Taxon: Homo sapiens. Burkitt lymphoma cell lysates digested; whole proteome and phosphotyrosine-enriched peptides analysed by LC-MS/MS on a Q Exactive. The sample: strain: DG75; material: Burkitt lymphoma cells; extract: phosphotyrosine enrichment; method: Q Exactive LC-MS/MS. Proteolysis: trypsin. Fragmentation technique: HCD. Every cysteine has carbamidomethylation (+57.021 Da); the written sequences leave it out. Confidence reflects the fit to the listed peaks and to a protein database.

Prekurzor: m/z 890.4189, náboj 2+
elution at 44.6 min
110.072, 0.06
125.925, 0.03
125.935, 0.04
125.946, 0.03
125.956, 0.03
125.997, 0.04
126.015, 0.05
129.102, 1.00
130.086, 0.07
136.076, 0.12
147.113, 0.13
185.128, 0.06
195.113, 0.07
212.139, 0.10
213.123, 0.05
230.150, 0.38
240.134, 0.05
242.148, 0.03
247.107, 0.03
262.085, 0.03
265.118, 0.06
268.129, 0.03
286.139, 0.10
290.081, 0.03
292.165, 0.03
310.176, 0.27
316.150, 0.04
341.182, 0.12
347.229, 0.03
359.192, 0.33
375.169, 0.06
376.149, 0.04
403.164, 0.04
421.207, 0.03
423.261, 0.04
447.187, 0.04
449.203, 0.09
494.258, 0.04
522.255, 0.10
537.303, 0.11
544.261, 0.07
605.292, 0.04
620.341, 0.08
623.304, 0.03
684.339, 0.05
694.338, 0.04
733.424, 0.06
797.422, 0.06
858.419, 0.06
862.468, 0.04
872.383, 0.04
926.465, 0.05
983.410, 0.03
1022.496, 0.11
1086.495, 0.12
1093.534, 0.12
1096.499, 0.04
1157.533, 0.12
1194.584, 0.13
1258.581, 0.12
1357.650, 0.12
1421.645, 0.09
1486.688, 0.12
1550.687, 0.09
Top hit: TKEYTACELM(+15.99)NIYK, probability 99%
Error: +0.8 ppm
Backbone bonds with an ion: 12 of 13
Protein's organism: Homo sapiens
Observed mass: 1778.823 Da
Order not fixed by the main ion series: T1-K2
Annotation: y(1)-H2O = 129.102, y(1)-NH3 = 130.086, imm(Y) = 136.076, y(1) = 147.113, b(2)-H2O = 212.139, b(2)-NH3 = 213.123, b(2) = 230.150, YT-H2O internal = 247.107, M(+15.99)N internal = 262.085, YT internal = 265.118, CE internal = 290.081, y(2)-H2O = 292.165, y(2) = 310.176, b(3)-H2O = 341.182, b(3) = 359.192, LM(+15.99)N internal = 375.169, CEL internal = 403.164, KEY internal = 421.207, y(3) = 423.261, a(4) = 494.258, b(4) = 522.255, y(4) = 537.303, b(5)-H2O = 605.292, y(5)-CH4SO = 620.341, b(5) = 623.304, y(5) = 684.339, b(6) = 694.338, y(6)-CH4SO = 733.424, y(6) = 797.422, p-CH4SO^2 = 858.419, y(7)-CH4SO = 862.468, y(7) = 926.465, b(8) = 983.410, y(8)-CH4SO = 1022.496, y(8) = 1086.495, y(9)-CH4SO = 1093.534, b(9) = 1096.499, y(9) = 1157.533, y(10)-CH4SO = 1194.584, y(10) = 1258.581, y(11)-CH4SO = 1357.650, y(11) = 1421.645, y(12)-CH4SO = 1486.688, y(12) = 1550.687